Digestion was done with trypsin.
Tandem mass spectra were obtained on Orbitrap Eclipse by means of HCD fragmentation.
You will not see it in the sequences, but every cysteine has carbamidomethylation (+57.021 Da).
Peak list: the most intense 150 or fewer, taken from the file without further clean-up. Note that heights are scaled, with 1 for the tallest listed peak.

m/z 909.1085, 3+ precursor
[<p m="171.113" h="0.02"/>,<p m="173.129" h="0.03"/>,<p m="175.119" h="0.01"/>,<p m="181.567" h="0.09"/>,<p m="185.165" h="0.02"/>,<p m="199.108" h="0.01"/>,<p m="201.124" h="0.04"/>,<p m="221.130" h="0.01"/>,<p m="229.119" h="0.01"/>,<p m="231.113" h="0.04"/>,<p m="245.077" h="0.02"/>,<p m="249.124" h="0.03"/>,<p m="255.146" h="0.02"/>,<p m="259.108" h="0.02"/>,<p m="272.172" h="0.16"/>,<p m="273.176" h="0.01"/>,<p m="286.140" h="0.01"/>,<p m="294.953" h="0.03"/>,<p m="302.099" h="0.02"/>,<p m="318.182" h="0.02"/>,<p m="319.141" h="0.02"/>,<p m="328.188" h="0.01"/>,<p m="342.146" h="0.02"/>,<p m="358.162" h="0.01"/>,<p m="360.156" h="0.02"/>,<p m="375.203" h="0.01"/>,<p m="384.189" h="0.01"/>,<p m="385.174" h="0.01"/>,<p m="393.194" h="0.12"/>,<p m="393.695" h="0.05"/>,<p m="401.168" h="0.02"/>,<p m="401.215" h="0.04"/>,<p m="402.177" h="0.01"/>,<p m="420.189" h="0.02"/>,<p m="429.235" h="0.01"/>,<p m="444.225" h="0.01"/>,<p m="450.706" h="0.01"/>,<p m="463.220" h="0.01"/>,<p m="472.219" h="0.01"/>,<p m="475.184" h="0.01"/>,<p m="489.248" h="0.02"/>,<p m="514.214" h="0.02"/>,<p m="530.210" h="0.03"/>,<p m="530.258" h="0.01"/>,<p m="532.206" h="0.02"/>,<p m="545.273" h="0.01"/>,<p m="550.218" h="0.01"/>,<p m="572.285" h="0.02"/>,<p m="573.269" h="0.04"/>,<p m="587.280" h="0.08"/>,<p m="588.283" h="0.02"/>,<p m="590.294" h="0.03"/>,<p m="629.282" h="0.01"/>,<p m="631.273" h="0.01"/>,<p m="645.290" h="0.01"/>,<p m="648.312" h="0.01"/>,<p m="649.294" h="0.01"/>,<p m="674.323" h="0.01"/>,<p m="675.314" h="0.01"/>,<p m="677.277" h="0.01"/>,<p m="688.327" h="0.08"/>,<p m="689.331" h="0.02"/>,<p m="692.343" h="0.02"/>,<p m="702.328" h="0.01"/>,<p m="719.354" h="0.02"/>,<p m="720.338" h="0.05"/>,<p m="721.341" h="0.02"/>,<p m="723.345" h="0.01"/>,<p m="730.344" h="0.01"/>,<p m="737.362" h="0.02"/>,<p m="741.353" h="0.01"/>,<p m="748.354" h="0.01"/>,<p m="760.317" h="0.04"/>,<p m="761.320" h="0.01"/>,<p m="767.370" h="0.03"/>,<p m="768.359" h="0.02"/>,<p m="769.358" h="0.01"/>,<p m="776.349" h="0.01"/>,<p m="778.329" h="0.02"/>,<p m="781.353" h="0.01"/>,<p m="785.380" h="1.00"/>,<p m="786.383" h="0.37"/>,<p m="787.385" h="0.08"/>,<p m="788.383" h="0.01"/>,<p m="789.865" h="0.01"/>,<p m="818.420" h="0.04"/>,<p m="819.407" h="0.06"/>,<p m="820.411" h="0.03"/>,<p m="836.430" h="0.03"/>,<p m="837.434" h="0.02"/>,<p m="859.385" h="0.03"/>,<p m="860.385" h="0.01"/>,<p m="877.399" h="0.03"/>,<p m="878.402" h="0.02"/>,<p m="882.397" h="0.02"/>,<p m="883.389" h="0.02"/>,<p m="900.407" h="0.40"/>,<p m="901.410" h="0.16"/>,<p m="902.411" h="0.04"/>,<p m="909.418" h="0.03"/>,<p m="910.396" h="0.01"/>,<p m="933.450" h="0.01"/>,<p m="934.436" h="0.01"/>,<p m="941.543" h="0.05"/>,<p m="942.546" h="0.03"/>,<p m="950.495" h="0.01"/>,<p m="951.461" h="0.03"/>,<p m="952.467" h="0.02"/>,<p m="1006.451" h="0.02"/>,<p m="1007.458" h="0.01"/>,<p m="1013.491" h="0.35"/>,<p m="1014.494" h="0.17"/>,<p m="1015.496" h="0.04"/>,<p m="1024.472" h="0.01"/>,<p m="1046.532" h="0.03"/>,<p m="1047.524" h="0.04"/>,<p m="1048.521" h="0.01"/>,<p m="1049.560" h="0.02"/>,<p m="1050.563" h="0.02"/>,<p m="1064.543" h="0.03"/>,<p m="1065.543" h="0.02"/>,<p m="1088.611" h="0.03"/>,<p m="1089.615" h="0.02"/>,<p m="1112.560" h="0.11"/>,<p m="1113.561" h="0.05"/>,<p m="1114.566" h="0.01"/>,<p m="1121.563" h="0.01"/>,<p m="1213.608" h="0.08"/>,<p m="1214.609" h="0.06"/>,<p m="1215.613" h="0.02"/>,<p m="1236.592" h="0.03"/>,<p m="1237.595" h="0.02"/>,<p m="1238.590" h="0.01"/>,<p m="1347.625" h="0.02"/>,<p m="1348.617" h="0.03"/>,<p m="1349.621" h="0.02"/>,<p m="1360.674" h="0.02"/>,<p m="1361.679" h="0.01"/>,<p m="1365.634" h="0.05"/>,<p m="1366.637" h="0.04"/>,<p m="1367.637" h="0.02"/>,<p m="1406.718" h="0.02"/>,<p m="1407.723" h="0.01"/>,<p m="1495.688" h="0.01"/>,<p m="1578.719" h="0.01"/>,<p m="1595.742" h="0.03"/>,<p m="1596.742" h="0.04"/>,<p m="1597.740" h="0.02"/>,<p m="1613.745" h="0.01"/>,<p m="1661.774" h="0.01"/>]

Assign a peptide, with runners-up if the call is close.
GLFGNTFVDLGDEFTVLDPTGEEPR
Posterior probability: 99%

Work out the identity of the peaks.
175.119 [y1 +R], 272.172 [y2 +P], 401.215 [y3 +E], 530.258 [y4 +E], 587.280 [y5 +G], 688.327 [y6 +T], 785.380 [y7 +P], 393.194 [y7²⁺], 900.407 [y8 +D], 450.706 [y8²⁺], 1013.491 [y9 +L], 1112.560 [y10 +V], 1213.608 [y11 +T], 1360.674 [y12 +F], 1661.774 [y15 +GDE], 171.113 [b2 +GL], 318.182 [b3 +F], 375.203 [b4 +G], 489.248 [b5 +N], 590.294 [b6 +T], 737.362 [b7 +F], 836.430 [b8 +V], 951.461 [b9 +D], 1064.543 [b10 +L], 1121.563 [b11 +G], 1236.592 [b12 +D], 1365.634 [b13 +E], 1613.745 [b15 +FT], 255.146 [y2-NH3], 384.189 [y3-NH3], 767.370 [y7-H2O], 768.359 [y7-NH3], 882.397 [y8-H2O], 883.389 [y8-NH3], 472.219 [b5-NH3], 572.285 [b6-H2O], 573.269 [b6-NH3], 719.354 [b7-H2O], 720.338 [b7-NH3], 818.420 [b8-H2O], 819.407 [b8-NH3], 933.450 [b9-H2O], 934.436 [b9-NH3], 1046.532 [b10-H2O], 1047.524 [b10-NH3], 1347.625 [b13-H2O], 1348.617 [b13-NH3], 1495.688 [b14-NH3], 1595.742 [b15-H2O], 173.129 [int(TV-CO)], 199.108 [int(PT)], 201.124 [int(TV)], 221.130 [int(TF-CO)], 229.119 [int(DL)], 231.113 [int(TF-H2O)], 245.077 [int(DE)], 249.124 [int(TF)], 286.140 [int(DLG)], 302.099 [int(GDE)], 319.141 [int(FGN)], 328.188 [int(VDL)], 385.174 [int(PTGE)], 401.168 [int(DLGD)], 420.189 [int(FGNT)], 429.235 [int(TVLD)], 463.220 [int(TFVD)], 514.214 [int(PTGEE)], 273.176 [y2+i], 393.695 [y7²⁺+i], 588.283 [y5+i], 689.331 [y6+i], 721.341 [b7-NH3+i], 769.358 [y7-NH3+i], 786.383 [y7+i], 787.385 [y7+2i], 788.383 [y7+3i], 820.411 [b8-NH3+i], 837.434 [b8+i], 901.410 [y8+i], 902.411 [y8+2i], 952.467 [b9+i], 1014.494 [y9+i], 1015.496 [y9+2i], 1048.521 [b10-NH3+i], 1065.543 [b10+i], 1113.561 [y10+i], 1114.566 [y10+2i], 1214.609 [y11+i], 1215.613 [y11+2i], 1237.595 [b12+i], 1238.590 [b12+2i], 1349.621 [b13-NH3+i], 1361.679 [y12+i], 1366.637 [b13+i], 1367.637 [b13+2i], 1596.742 [b15-H2O+i], 1597.740 [b15-H2O+2i]

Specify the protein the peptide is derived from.
Ubiquitin-activating enzyme E1 1 (UBA1, P22515), residues 158 to 182.

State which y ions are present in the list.
y1, y2, y3, y4, y5, y6, y7, y8, y9, y10, y11, y12 and y15.

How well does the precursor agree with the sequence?
Since the calculated m/z is 909.1046, the error works out to +4.3 ppm.

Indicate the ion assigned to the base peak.
The signal at m/z 785.380 corresponds to y7, namely the last 7 residues (PTGEEPR), charge 1+.